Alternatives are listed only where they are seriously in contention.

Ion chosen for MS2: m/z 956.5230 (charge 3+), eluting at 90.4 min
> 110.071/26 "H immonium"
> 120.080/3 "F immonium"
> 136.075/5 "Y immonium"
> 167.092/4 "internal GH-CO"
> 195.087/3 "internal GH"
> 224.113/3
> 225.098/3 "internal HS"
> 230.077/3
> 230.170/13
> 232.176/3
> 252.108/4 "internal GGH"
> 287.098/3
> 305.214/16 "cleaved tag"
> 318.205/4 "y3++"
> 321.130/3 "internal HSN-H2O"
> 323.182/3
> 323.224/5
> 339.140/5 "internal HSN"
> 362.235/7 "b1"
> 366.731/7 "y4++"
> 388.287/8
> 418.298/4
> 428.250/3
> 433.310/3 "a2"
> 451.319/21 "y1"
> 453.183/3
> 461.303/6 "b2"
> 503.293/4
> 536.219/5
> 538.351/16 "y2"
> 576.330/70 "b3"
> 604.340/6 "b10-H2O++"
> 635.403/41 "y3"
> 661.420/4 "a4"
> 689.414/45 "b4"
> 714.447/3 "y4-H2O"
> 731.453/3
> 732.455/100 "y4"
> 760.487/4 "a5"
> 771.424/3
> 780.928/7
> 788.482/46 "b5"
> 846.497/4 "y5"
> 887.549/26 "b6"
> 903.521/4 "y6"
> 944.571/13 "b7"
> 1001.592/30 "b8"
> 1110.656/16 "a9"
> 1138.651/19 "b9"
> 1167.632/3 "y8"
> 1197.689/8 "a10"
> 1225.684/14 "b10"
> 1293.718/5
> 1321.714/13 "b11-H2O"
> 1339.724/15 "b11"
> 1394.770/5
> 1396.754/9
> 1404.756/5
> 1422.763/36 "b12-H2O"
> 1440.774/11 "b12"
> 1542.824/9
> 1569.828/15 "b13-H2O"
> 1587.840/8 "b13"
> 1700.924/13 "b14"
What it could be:
1. (+304.21)-GVDIVVGGHSNTFLYTGNPPSK(+304.21) 99%
Chemical formula: C117[13C]14H205N29[15N]4O38
Calculated mass: 2866.5474 Da
Error: -0.1 ppm
Intensity explained: 87%
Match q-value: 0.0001
Observed mass: 2866.547 Da
Order not fixed by the main ion series: Y15-T16

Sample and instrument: This one is from Mus musculus. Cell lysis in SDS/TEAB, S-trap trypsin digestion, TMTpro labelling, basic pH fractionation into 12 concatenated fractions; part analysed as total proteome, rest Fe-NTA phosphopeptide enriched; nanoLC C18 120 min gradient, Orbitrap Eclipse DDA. Sample details: material: chondrocytes; extract: total protein (unenriched); fraction: 12. Peptides were generated by digestion with trypsin.